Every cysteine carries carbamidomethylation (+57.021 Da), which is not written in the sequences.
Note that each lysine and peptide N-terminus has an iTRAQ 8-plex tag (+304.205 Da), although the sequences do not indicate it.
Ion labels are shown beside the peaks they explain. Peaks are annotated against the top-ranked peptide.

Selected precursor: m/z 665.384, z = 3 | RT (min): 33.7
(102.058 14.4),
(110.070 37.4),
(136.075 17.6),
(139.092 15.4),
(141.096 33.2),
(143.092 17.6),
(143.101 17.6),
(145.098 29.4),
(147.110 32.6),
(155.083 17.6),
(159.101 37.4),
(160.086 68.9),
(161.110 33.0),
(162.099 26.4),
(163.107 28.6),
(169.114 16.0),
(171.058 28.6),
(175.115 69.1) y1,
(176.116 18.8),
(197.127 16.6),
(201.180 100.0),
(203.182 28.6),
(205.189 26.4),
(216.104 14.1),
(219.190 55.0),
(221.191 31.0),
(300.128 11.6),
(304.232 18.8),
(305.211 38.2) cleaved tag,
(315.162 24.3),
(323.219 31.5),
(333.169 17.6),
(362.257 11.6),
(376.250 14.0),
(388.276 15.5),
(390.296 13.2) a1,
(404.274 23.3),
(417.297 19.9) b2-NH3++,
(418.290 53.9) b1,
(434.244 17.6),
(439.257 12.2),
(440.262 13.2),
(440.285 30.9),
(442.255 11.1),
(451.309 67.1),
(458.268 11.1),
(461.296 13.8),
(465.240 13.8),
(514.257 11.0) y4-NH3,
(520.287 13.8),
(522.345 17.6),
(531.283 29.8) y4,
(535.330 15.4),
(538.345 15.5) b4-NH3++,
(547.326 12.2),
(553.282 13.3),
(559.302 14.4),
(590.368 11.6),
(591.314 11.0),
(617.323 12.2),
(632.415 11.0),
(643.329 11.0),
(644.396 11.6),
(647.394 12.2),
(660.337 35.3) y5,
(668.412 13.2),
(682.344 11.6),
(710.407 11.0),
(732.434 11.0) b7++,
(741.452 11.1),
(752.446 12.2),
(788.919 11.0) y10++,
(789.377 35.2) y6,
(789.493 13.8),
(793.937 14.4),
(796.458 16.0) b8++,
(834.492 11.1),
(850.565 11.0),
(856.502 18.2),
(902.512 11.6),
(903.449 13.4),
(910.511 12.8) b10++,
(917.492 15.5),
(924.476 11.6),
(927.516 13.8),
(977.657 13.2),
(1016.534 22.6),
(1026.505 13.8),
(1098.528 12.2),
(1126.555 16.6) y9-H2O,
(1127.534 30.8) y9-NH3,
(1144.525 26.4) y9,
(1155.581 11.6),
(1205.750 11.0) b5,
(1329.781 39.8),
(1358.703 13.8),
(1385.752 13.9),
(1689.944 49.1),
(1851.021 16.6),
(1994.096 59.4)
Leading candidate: LKQNLEEQLDR (confidence 0.90)
PTMs: only the fixed ones
Formula: C72[13C]14H148N24[15N]2O27
Monoisotopic mass: 1993.1418 Da
Backbone bonds with an ion: 7 of 10
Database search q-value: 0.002
Source protein: Protein LZIC (Lzic, Q8K3C3)
Location: 12-22
Taxon: Mus musculus
Order not shown by the fragments: Q3-L5, L9-D10

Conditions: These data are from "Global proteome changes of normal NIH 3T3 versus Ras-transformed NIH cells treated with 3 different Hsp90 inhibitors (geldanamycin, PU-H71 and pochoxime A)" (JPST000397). This one is from Mus musculus. Sample conditions: material: cultured fibroblast cells; time: 24 h treatment; medium: DMEM with 10% fetal bovine serum; mixed in run: normal NIH-3T3 and Ras-transformed NIH-3T3 cells treated with vehicle (DMSO), geldanamycin, PU-H71 or pochoxime A. Cleaved with trypsin. Data were collected on TripleTOF 5600.